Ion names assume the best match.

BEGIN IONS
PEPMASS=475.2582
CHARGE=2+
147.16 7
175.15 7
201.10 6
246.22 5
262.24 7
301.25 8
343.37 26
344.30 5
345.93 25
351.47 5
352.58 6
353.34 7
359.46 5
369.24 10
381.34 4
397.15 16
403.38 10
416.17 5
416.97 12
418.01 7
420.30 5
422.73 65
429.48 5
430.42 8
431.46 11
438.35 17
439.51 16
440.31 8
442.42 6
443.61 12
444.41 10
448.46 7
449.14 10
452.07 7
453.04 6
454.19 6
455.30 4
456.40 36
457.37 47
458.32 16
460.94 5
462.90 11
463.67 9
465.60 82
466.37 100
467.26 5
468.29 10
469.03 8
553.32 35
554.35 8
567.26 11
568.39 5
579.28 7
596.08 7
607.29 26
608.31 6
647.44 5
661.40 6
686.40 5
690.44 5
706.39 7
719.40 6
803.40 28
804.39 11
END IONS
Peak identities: {"147.16": "y1", "246.22": "y2", "343.37": "y3", "456.40": "y4", "553.32": "y5", "690.44": "y6", "345.93": "y6++", "403.38": "y7++", "397.15": "b4", "607.29": "b6", "803.40": "b8", "438.35": "y4-H2O", "422.73": "y8-H2O++", "686.40": "b7-H2O", "579.28": "a6", "466.37": "precursor-H2O++", "554.35": "y5 isotope", "608.31": "b6 isotope", "804.39": "b8 isotope"}
Sequence: SGDHPIPVK - very strong, 99%
PTMs: none
Precursor mass error: -1.1 ppm
Intensity explained: 49%
Bonds covered: 7 of 8
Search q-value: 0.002
Precursor neutral mass: 948.502 Da
Order taken from the database: S1-G2

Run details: organism=Magallana gigas. Enzyme used for proteolysis: trypsin. MS2 resolution: low (0.5 m/z tolerance).